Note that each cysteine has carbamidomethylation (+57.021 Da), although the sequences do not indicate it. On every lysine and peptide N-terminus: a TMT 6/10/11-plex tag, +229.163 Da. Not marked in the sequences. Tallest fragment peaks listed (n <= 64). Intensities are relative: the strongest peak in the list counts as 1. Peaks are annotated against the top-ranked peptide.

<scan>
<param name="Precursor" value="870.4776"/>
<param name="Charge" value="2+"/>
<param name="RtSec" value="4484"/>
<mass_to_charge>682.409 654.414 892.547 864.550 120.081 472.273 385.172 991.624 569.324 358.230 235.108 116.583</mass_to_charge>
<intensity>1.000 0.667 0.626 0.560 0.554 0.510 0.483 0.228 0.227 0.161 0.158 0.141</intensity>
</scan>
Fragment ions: 358.23 (b1 +Q) | 472.27 (b3 +GG) | 569.32 (b4 +P) | 682.41 (b5 +I) | 892.55 (b7 +PI) | 991.62 (b8 +V) | 654.41 (a5) | 864.55 (a7) | 385.17 (int. PTAD) | 120.08 (Imm-F)
Sequences that fit:
#1 QGGPIPIVPTADFQA (prob. 90%)
Modified residues: only the fixed ones
Chemical formula: C77[13C]4H127N18[15N]O23
Monoisotopic mass: 1738.9457 Da
Cleavages seen: 6 of 14
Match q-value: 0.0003
Protein match: glutamate dehydrogenase [NAD(P)(+)] (glud1b, Q6P3L9)
Protein positions: 465-479
Protein's organism: Danio rerio
Precursor neutral mass: 1738.941 Da
Order taken from the database: P6-I7, P9-A15

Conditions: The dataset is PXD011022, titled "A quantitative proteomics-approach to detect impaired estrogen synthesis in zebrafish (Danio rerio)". Organism of origin: Danio rerio. Conditions of this sample: material: liver; time: 21 days exposure. Digested with trypsin. Instrument for these spectra: Q Exactive.